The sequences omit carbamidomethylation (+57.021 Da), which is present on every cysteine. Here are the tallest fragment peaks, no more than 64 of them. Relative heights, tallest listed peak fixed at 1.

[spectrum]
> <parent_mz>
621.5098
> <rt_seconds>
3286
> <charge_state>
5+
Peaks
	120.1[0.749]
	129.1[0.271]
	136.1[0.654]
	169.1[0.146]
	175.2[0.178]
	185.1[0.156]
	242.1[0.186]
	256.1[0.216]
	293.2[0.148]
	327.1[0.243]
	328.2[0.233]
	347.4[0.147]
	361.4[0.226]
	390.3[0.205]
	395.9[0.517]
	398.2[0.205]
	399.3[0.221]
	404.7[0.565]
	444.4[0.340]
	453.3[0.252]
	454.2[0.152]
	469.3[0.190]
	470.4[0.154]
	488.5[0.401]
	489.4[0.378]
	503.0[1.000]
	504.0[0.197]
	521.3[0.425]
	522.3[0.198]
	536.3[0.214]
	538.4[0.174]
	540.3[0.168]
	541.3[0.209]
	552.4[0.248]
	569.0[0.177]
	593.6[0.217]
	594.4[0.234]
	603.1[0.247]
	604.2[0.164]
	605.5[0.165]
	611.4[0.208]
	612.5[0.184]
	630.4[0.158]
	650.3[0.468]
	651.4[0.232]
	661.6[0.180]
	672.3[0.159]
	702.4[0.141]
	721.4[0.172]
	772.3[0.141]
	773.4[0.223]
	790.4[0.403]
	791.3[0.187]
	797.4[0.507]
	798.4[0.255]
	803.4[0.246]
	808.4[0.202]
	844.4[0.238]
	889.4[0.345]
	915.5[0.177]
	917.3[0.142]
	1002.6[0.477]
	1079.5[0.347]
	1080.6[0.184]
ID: RELHGQSPVVTPCNKQFLSQFEMQSR (99%)
Formula: C133H211N41O41S2
Precursor error: -0.0 ppm
Explained intensity: 43%
Bonds covered: 13 of 25
Protein: Cleavage and polyadenylation specificity factor subunit 6 (Cpsf6, Q6NVF9)
Protein positions: 147-172
Protein's organism: Mus musculus
Annotation: 503.0 b9++; 120.1 F immonium; 404.7 b7++; 797.4 y6; 650.3 y5; 521.3 y4; 790.4 b7-H2O; 129.1 a1; 798.4 y6 13C; 453.3 b8++; 552.4 b10++; 603.1 b11++; 651.4 y5 13C; 361.4 b6++; 399.3 b3; 536.3 b4; 390.3 y3; 808.4 b7; 522.3 y4 13C; 791.3 b7-H2O 13C; 175.2 y1; 721.4 b6

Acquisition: The specimen is from Mus musculus. The study asks how the C-terminal domain of the transcriptional coactivator PGC-1α binds RNA and assembles protein complexes in muscle cells. Recombinant His-tagged PGC-1α CTD was used to pull down interacting proteins from C2C12 myotube nuclear extracts, with or without RNase treatment, against no-bait controls; TMT proteomics was also performed. The proteins were cleaved with trypsin. MS2 resolution: low (0.5 m/z tolerance).